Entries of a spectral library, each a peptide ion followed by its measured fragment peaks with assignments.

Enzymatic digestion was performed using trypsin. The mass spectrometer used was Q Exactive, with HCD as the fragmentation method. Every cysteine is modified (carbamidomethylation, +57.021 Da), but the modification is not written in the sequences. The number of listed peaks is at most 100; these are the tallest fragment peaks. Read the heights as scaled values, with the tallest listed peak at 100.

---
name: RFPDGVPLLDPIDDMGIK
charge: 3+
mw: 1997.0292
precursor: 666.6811
peak_list:
- [102.055, 2]
- [115.087, 4]
- [120.081, 6, "imm F"]
- [129.102, 3, "y1-H2O"]
- [130.087, 2, "y1-NH3"]
- [143.082, 6]
- [145.098, 2]
- [147.113, 5, "y1"]
- [173.092, 2]
- [173.129, 2]
- [175.119, 3]
- [183.149, 24, "int(PL-CO)"]
- [185.093, 4, "int(PD-CO)"]
- [199.180, 2]
- [201.124, 2, "int(LD-CO)"]
- [211.144, 19, "int(PL)"]
- [213.087, 2, "int(PD)"]
- [215.139, 100]
- [229.119, 2, "int(LD)"]
- [243.135, 2]
- [272.124, 7]
- [277.119, 3]
- [288.203, 3]
- [297.157, 4]
- [301.490, 2]
- [302.173, 3]
- [315.166, 6]
- [317.219, 3, "y3"]
- [324.230, 3, "int(PLL)"]
- [326.171, 3, "int(LDP)"]
- [336.677, 2, "b6++"]
- [341.182, 3]
- [357.216, 2]
- [371.205, 3]
- [385.205, 15, "b7++"]
- [386.200, 3]
- [396.224, 3]
- [400.255, 2]
- [410.241, 2]
- [414.234, 6]
- [417.246, 3]
- [419.127, 2, "int(DDMG)"]
- [428.250, 5]
- [439.256, 22, "int(PLLD)"]
- [441.200, 5, "int(DPID)"]
- [444.729, 19, "y8++"]
- [448.260, 8, "y4"]
- [464.216, 2]
- [474.199, 2]
- [482.300, 3]
- [488.242, 2]
- [492.208, 3]
- [498.291, 2, "b9++"]
- [499.328, 4]
- [502.246, 2, "y9++"]
- [509.311, 4]
- [513.305, 3]
- [516.258, 8, "b4"]
- [527.320, 7]
- [530.331, 5]
- [563.285, 5, "y5"]
- [573.278, 19, "b5"]
- [584.344, 2]
- [591.281, 2]
- [598.364, 2]
- [608.378, 2]
- [626.390, 3]
- [629.254, 3]
- [635.308, 2]
- [644.351, 24, "a6"]
- [663.852, 4, "y12++"]
- [670.331, 2]
- [672.347, 63, "b6"]
- [678.312, 13, "y6"]
- [697.428, 3]
- [700.436, 6]
- [714.351, 2]
- [742.355, 2]
- [744.290, 2]
- [753.391, 2]
- [791.400, 8, "y7"]
- [815.462, 2]
- [854.491, 9, "a8"]
- [855.483, 3]
- [857.382, 2]
- [872.486, 13]
- [882.484, 22, "b8"]
- [888.451, 43, "y8"]
- [943.518, 4]
- [967.575, 2, "a9"]
- [995.571, 4, "b9"]
- [1003.478, 19, "y9"]
- [1044.567, 5]
- [1097.594, 2]
- [1110.595, 12, "b10"]
- [1115.611, 4]
- [1116.569, 12, "y10"]
- [1229.652, 2, "y11"]
- [1230.654, 2, "y11 iso1"]
- [1326.710, 2, "y12"]
Estimated confidence: 99%

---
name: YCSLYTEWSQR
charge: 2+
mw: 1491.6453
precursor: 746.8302
peak_list:
- [101.072, 3, "imm Q"]
- [107.711, 3]
- [107.823, 2]
- [110.072, 5]
- [119.050, 2]
- [120.081, 12]
- [127.087, 1]
- [129.103, 4]
- [129.945, 4]
- [130.057, 1]
- [130.066, 1]
- [130.087, 1]
- [133.044, 4, "imm C(cam)"]
- [136.066, 1]
- [136.076, 66, "imm Y"]
- [144.081, 10]
- [147.113, 3]
- [155.118, 1]
- [157.062, 1]
- [171.092, 4]
- [171.149, 4]
- [173.129, 4, "int(SL-CO)"]
- [175.119, 12, "y1"]
- [181.097, 57]
- [199.145, 2]
- [201.123, 3, "int(SL)"]
- [207.113, 9]
- [217.098, 1]
- [220.075, 2, "int(CS-CO)"]
- [228.135, 3]
- [230.059, 1, "int(CS-H2O)"]
- [233.092, 8]
- [244.166, 3]
- [245.092, 1]
- [246.155, 2]
- [248.070, 5, "int(CS)"]
- [250.645, 1]
- [262.118, 11]
- [290.049, 1]
- [296.106, 12, "a2"]
- [301.492, 2]
- [302.114, 7]
- [303.178, 3, "y2"]
- [307.075, 13]
- [320.125, 20]
- [324.102, 36, "b2"]
- [343.143, 6, "int(CSL-H2O)"]
- [346.179, 1, "int(SLY-H2O)"]
- [361.154, 7, "int(CSL)"]
- [364.186, 3, "int(SLY)"]
- [373.186, 1, "y3-NH3"]
- [375.204, 2]
- [390.210, 13, "y3"]
- [393.123, 20, "b3-H2O"]
- [411.134, 20, "b3"]
- [433.205, 1]
- [478.210, 2]
- [496.222, 4, "a4"]
- [500.287, 6]
- [501.282, 1]
- [506.208, 9, "b4-H2O"]
- [524.218, 5, "b4"]
- [548.232, 1]
- [559.265, 3, "y4-NH3"]
- [576.288, 26, "y4"]
- [647.342, 1]
- [649.276, 1]
- [659.289, 3]
- [683.427, 5]
- [702.358, 4]
- [705.333, 17, "y5"]
- [728.399, 1]
- [754.322, 1]
- [762.347, 1]
- [772.322, 7]
- [788.362, 1]
- [806.205, 1]
- [806.380, 56, "y6"]
- [806.556, 1]
- [826.357, 3]
- [845.430, 5]
- [871.385, 5]
- [951.426, 4, "y7-H2O"]
- [969.444, 72, "y7"]
- [1000.449, 1]
- [1010.475, 1]
- [1018.462, 7]
- [1020.476, 1]
- [1021.496, 1]
- [1064.514, 1, "y8-H2O"]
- [1082.527, 27, "y8"]
- [1119.512, 7]
- [1151.559, 6, "y9-H2O"]
- [1152.542, 3, "y9-NH3"]
- [1169.561, 100, "y9"]
- [1169.791, 2]
- [1181.578, 1]
- [1232.581, 3]
- [1329.593, 6, "y10"]
- [1394.679, 6]
Estimated confidence: 99%

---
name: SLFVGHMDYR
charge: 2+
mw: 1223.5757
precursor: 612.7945
peak_list:
- [101.072, 16]
- [110.072, 13, "imm H"]
- [120.081, 57, "imm F"]
- [129.103, 10]
- [130.065, 13]
- [130.087, 4]
- [132.081, 2]
- [133.044, 3]
- [136.076, 18, "imm Y"]
- [147.113, 8]
- [155.082, 2]
- [156.077, 6]
- [159.092, 7]
- [169.134, 3]
- [170.061, 5]
- [173.129, 52, "a2"]
- [175.053, 14]
- [175.119, 27, "y1"]
- [183.150, 6]
- [187.089, 2]
- [195.089, 4]
- [197.129, 4]
- [199.088, 4]
- [199.181, 4]
- [201.123, 45, "b2"]
- [207.113, 36]
- [211.145, 4]
- [215.139, 3]
- [216.099, 2]
- [219.149, 12]
- [223.108, 2]
- [225.101, 8]
- [235.107, 20]
- [241.092, 2]
- [242.100, 2]
- [242.129, 21]
- [247.146, 3]
- [257.124, 2]
- [270.123, 12]
- [303.171, 7]
- [306.128, 62]
- [310.177, 5]
- [316.106, 5]
- [333.124, 2]
- [334.122, 24]
- [338.137, 2]
- [338.183, 63, "y2"]
- [348.192, 19, "b3"]
- [361.158, 6, "y5++"]
- [368.232, 8]
- [384.135, 4, "int(HMD)"]
- [385.255, 28]
- [387.098, 13]
- [389.668, 10, "y6++"]
- [398.182, 11]
- [399.192, 2]
- [437.208, 5]
- [437.703, 2]
- [439.204, 11, "y7++"]
- [441.155, 7, "int(GHMD)"]
- [445.757, 13]
- [446.265, 6]
- [453.209, 5, "y3"]
- [462.181, 18]
- [477.245, 3]
- [479.717, 9]
- [512.736, 9, "y8++"]
- [522.234, 2]
- [545.287, 26]
- [549.220, 2]
- [569.284, 2, "y9++"]
- [572.260, 12]
- [580.772, 18]
- [581.263, 9]
- [584.247, 8, "y4"]
- [595.325, 2]
- [604.267, 8]
- [676.327, 23]
- [687.293, 6]
- [694.384, 5]
- [721.307, 12, "y5"]
- [722.320, 5]
- [741.364, 7]
- [763.360, 100]
- [778.329, 59, "y6"]
- [793.454, 2]
- [873.406, 9]
- [874.392, 26]
- [877.398, 32, "y7"]
- [887.408, 8, "b8"]
- [890.513, 16]
- [891.412, 91]
- [904.417, 6]
- [917.405, 2]
- [925.479, 2]
- [991.456, 15]
- [1024.465, 29, "y8"]
- [1060.471, 5]
- [1077.493, 17]
- [1087.482, 20]
Estimated confidence: 99%

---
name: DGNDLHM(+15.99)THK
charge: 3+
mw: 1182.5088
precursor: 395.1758
peak_list:
- [101.071, 3]
- [102.055, 3]
- [110.072, 100, "imm H"]
- [112.087, 4]
- [116.071, 3]
- [127.051, 9]
- [127.087, 3]
- [129.103, 28, "y1-H2O"]
- [130.087, 18, "y1-NH3"]
- [136.076, 10]
- [138.066, 4]
- [141.103, 4]
- [145.061, 8, "a2"]
- [147.113, 27, "y1"]
- [155.046, 4, "b2-H2O"]
- [156.077, 7]
- [158.093, 8]
- [166.061, 4]
- [167.093, 3]
- [172.072, 3]
- [173.056, 5, "b2"]
- [175.119, 34]
- [178.061, 3]
- [179.093, 4]
- [193.110, 5, "y3++"]
- [195.088, 3]
- [207.089, 4]
- [209.104, 4]
- [215.114, 4]
- [221.102, 3]
- [223.156, 7]
- [225.098, 5]
- [230.078, 4]
- [235.144, 4]
- [239.115, 3]
- [239.643, 3]
- [246.182, 4]
- [249.098, 7]
- [251.151, 8]
- [252.109, 6]
- [253.092, 8]
- [262.155, 6]
- [266.162, 3, "y2-H2O"]
- [267.108, 4]
- [273.135, 3]
- [275.127, 4]
- [282.120, 8]
- [284.170, 4, "y2"]
- [286.152, 3]
- [287.100, 3, "b3"]
- [295.158, 3]
- [296.135, 3]
- [301.130, 4]
- [303.181, 6]
- [326.158, 3, "y5-H2O++"]
- [335.161, 7, "y5++"]
- [338.165, 6]
- [348.162, 4]
- [349.154, 4]
- [353.685, 4]
- [354.179, 6]
- [360.168, 3]
- [362.171, 3]
- [362.689, 6]
- [365.188, 4]
- [367.210, 3, "y3-H2O"]
- [368.185, 3]
- [369.498, 4]
- [372.675, 3]
- [374.190, 4]
- [377.198, 7]
- [377.826, 3]
- [378.181, 9]
- [385.682, 5]
- [389.201, 4]
- [391.705, 5, "y6++"]
- [400.196, 3]
- [417.220, 11, "y7-CH4SO++"]
- [438.212, 4]
- [449.216, 5, "y7++"]
- [459.205, 3]
- [468.261, 4, "y4-CH4SO"]
- [470.682, 5]
- [474.236, 3, "y8-CH4SO++"]
- [489.220, 4]
- [497.727, 3, "y8-NH3++"]
- [506.245, 3, "y8++"]
- [514.240, 4, "y4-H2O"]
- [520.229, 7]
- [527.256, 5]
- [531.265, 6]
- [532.256, 8, "y4"]
- [534.750, 3, "y9++"]
- [538.264, 14]
- [605.316, 3, "y5-CH4SO"]
- [615.289, 3]
- [632.311, 4]
- [651.268, 8]
- [652.300, 3]
- [669.315, 5, "y5"]
Estimated confidence: 99%

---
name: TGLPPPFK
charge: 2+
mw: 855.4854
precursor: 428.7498
peak_list:
- [110.072, 4]
- [120.081, 7, "imm F"]
- [126.055, 10]
- [129.103, 10, "y1-H2O"]
- [130.087, 4, "y1-NH3"]
- [131.082, 9, "a2"]
- [136.076, 3]
- [143.082, 2]
- [143.118, 4]
- [146.326, 1]
- [147.113, 8, "y1"]
- [157.097, 1]
- [159.077, 38, "b2"]
- [159.091, 3]
- [167.118, 3, "int(PP-CO)"]
- [175.119, 3]
- [183.149, 4, "int(LP-CO)"]
- [195.113, 10, "int(PP)"]
- [211.144, 3, "int(LP)"]
- [217.134, 4, "int(PF-CO)"]
- [227.140, 4]
- [244.166, 2, "a3"]
- [244.647, 2, "y4++"]
- [245.128, 5, "int(PF)"]
- [254.150, 2, "b3-H2O"]
- [263.139, 2]
- [272.161, 8, "b3"]
- [293.174, 25, "y5++"]
- [294.182, 6, "y2"]
- [333.191, 1]
- [342.181, 2, "int(PPF)"]
- [359.029, 8]
- [360.193, 11]
- [391.235, 23, "y3"]
- [411.242, 1]
- [439.234, 5, "int(PPPF)"]
- [457.245, 9]
- [470.276, 5, "y4-H2O"]
- [485.248, 2]
- [488.287, 73, "y4"]
- [488.371, 1]
- [567.332, 6]
- [585.232, 1]
- [585.340, 100, "y5"]
- [600.278, 2]
- [614.391, 3]
- [669.390, 1]
- [698.423, 3, "y6"]
- [699.340, 2]
- [755.443, 3, "y7"]
Estimated confidence: 99%

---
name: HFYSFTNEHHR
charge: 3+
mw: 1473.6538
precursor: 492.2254
peak_list:
- [102.055, 6, "imm E"]
- [110.072, 28, "imm H"]
- [120.081, 12, "imm F"]
- [126.055, 6]
- [129.103, 7]
- [130.050, 3]
- [130.087, 4]
- [136.076, 6, "imm Y"]
- [144.066, 2]
- [147.077, 6]
- [147.113, 7]
- [154.050, 6]
- [155.082, 2]
- [169.134, 3]
- [171.077, 7]
- [173.092, 6]
- [173.129, 3]
- [175.119, 8, "y1"]
- [187.072, 3]
- [189.087, 28]
- [197.129, 2]
- [201.087, 3]
- [204.098, 4]
- [217.082, 17]
- [227.104, 2]
- [248.161, 16]
- [257.140, 6, "a2"]
- [260.197, 4]
- [262.086, 3]
- [267.109, 4]
- [277.084, 1]
- [283.144, 3]
- [285.135, 6, "b2"]
- [294.184, 4]
- [301.513, 1]
- [312.179, 6, "y2"]
- [335.693, 7]
- [355.190, 1]
- [364.197, 2]
- [365.113, 1]
- [384.219, 100]
- [430.188, 1, "b3-H2O"]
- [442.278, 2]
- [448.198, 1, "b3"]
- [449.238, 4, "y3"]
- [474.257, 21]
- [483.261, 1]
- [486.557, 1, "p-NH3+++"]
- [514.238, 2, "y8++"]
- [517.224, 2, "b4-H2O"]
- [520.278, 12]
- [535.238, 3, "b4"]
- [573.325, 2]
- [578.279, 3, "y4"]
- [590.327, 2]
- [595.768, 2, "y9++"]
- [619.324, 3]
- [621.325, 3]
- [636.306, 2]
- [639.341, 4]
- [664.293, 1, "b5-H2O"]
- [670.379, 26]
- [675.300, 1, "y5-NH3"]
- [692.325, 5, "y5"]
- [719.352, 2]
- [749.416, 2]
- [767.431, 41]
- [780.335, 3]
- [783.350, 6, "b6"]
- [793.371, 3, "y6"]
- [1027.463, 4, "y8"]
Estimated confidence: 99%